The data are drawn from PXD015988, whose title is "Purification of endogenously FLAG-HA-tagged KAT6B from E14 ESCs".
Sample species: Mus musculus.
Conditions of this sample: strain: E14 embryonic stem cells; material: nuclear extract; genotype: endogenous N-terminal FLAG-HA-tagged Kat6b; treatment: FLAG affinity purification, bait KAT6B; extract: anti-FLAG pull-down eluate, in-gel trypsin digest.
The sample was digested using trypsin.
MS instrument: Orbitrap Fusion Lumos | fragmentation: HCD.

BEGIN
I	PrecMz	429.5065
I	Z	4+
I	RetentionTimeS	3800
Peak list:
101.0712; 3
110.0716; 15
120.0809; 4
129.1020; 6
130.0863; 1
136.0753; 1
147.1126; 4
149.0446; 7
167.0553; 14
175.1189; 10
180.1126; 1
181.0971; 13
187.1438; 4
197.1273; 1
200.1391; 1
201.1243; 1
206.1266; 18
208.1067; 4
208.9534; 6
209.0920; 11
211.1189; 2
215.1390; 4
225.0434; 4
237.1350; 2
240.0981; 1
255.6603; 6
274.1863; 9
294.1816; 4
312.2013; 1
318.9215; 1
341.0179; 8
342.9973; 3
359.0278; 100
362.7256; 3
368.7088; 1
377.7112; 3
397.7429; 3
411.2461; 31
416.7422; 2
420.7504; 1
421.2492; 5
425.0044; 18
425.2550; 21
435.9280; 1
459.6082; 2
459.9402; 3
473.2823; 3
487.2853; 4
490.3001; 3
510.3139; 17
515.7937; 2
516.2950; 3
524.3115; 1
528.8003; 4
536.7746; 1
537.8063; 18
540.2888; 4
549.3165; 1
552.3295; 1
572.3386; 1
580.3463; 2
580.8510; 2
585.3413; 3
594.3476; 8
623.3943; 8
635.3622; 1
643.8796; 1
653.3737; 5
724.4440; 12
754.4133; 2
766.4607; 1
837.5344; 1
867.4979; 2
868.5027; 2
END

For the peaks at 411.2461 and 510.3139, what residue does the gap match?
With a residue mass of 99.0684, valine (V) matches the gap of 99.0678.

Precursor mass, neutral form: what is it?
The value is 1713.997 Da, the product of (m/z − 1.00728) and 4.

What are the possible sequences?
QPLARPNTLTLVHVR [99%]

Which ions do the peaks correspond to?
101.0712 a1; 110.0716 immonium H; 175.1189 y1; 187.1438 int(TL-CO); 197.1273 int(TL-H2O); 206.1266 y3++; 208.1067 b2-H2O; 209.0920 b2-NH3; 215.1390 int(TL); 237.1350 int(VH); 255.6603 y4++; 274.1863 y2; 312.2013 y5++; 362.7256 y6++; 411.2461 y3; 425.0044 precursor-H2O++++; 425.2550 precursor-NH3++++; 435.9280 y11+++; 459.6082 y12+++; 459.9402 y12+++ isotope; 487.2853 b9-H2O++; 510.3139 y4; 537.8063 b10-H2O++; 549.3165 b5-NH3; 572.3386 precursor+++; 594.3476 b11-H2O++; 623.3943 y5; 643.8796 b12-H2O++; 724.4440 y6; 837.5344 y7

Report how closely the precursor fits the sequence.
The theoretical m/z is 429.5073, which gives an error of -1.9 ppm.

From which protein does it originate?
Nuclear pore complex protein Nup155 (Nup155, Q99P88), residues 377 to 391.

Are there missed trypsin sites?
Zero missed sites.